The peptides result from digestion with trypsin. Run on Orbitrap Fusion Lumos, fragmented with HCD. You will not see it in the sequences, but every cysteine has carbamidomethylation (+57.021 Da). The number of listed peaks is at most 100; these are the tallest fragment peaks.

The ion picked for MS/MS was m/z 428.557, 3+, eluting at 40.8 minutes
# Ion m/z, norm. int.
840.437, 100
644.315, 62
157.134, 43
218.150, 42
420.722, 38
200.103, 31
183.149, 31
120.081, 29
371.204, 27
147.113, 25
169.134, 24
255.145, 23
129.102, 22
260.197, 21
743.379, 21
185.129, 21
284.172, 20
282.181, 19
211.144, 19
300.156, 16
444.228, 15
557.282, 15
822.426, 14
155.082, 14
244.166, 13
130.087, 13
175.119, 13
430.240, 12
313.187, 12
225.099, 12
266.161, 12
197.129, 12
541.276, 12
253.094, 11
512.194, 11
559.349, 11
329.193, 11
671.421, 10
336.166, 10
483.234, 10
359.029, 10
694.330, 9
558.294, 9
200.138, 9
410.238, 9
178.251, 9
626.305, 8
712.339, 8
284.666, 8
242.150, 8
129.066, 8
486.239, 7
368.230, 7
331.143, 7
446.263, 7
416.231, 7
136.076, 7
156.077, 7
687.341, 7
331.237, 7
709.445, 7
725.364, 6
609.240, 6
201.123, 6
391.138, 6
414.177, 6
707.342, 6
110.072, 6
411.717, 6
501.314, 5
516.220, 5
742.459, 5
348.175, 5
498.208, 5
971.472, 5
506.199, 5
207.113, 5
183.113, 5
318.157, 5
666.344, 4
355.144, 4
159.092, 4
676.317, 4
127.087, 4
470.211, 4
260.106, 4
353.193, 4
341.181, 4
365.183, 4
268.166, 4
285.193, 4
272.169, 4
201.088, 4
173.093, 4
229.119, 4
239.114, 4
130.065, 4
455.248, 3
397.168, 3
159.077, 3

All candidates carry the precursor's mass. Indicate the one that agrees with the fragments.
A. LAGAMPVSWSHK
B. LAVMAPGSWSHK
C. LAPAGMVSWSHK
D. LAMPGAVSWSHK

A fits best.

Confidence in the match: 0.99
Interpreted peaks:
y7: 840.44
y5: 644.32
a2: 157.13
y7(2+): 420.72
internal AGA: 200.10
y3: 371.20
y1: 147.11
internal PV-28: 169.13
y1-18: 129.10
y6: 743.38
b2: 185.13
y2: 284.17
b5: 444.23
y4: 557.28
y7-18: 822.43
y1-17: 130.09
b4: 313.19
internal SH: 225.10
y2-18: 266.16
internal PV: 197.13
b6: 541.28
internal PVSWSH: 694.33
y5-18: 626.31
b3: 242.15
internal AG: 129.07
y8(2+): 486.24
internal AGAM: 331.14
a5: 416.23
Imm-H: 110.07
y7-18(2+): 411.72
y9(3+): 348.18
internal SWSH: 498.21
y8: 971.47
Imm-W: 159.09
y3-18: 353.19
a4: 285.19
Probably mixed in: MQHDPILADIK/3 at m/z 427.56, with b2 260.11, y2 260.20, b3 397.17, y4 446.26, b4 512.19, y5 559.35